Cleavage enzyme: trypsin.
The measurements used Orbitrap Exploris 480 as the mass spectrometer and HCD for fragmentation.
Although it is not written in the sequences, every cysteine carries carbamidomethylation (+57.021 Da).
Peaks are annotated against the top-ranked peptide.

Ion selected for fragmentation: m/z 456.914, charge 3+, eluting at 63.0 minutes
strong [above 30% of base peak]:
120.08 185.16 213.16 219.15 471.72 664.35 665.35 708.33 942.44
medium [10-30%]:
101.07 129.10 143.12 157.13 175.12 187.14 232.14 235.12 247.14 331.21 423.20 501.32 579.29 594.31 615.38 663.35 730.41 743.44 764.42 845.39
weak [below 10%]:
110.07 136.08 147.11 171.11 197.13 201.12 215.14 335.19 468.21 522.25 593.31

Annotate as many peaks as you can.
175.12 → y1
579.29 → y5
708.33 → y6
845.39 → y7
423.20 → y7 2+
942.44 → y8
471.72 → y8 2+
522.25 → y9 2+
213.16 → b2
185.16 → a2
187.14 → internal LT-CO
197.13 → internal LT-H2O
215.14 → internal LT
235.12 → internal PH
110.07 → immonium H
120.08 → immonium F

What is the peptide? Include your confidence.
LVLTPHEGEFAR (confident, 99%)

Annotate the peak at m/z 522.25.
That peak, m/z 522.25, is y9 2+: the last 9 residues (TPHEGEFAR), charge 2+.

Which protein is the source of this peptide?
Bifunctional NAD(P)H-hydrate repair enzyme (nnrE, Q1MGN5, Rhizobium johnstonii), residues 368 to 379 (other genes whose proteins hold it: 3).

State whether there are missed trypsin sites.
Missed sites: 0.

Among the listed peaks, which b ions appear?
b2.